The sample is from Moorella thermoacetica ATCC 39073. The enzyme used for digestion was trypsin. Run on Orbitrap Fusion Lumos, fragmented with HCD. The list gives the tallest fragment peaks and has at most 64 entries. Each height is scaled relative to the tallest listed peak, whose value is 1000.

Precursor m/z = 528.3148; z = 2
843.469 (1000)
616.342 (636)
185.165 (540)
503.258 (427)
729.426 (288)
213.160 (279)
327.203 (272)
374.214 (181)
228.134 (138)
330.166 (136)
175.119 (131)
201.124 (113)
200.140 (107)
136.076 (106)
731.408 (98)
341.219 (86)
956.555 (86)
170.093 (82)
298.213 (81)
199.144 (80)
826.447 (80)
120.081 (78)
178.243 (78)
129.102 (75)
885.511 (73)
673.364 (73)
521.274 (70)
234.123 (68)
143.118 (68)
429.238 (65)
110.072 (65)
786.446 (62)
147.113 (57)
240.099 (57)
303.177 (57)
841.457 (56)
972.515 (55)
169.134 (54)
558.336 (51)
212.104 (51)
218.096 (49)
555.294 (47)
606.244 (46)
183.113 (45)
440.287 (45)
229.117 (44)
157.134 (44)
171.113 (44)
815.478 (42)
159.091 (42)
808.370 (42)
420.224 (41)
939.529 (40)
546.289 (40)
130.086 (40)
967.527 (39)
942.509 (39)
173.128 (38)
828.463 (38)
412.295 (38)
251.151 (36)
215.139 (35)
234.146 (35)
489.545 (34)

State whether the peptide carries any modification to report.
No.

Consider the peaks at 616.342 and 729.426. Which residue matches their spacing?
The interval measures 113.084 and matches leucine or isoleucine (L/I), residue mass 113.084.

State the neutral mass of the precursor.
The neutral mass is 1054.615 Da, from (m/z − 1.00728) × 2.

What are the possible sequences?
VLNLLEAGAR (high)

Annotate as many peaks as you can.
175.12  y(1)
303.18  y(3)
374.21  y(4)
503.26  y(5)
616.34  y(6)
729.43  y(7)
843.47  y(8)
956.56  y(9)
213.16  b(2)
327.20  b(3)
440.29  b(4)
826.45  y(8)-NH3
939.53  y(9)-NH3
185.17  a(2)
412.30  a(4)
200.14  int(LN-CO)
228.13  int(LN)
341.22  int(LNL)
Probably mixed in: NMILHSGPPITWSK, 3+, precursor 527.62. Ions: y(1) 147.11, y(2) 234.15, y(3) 420.22, y(4) 521.27, y(6) 731.41, y(7) 828.46, y(9) 972.52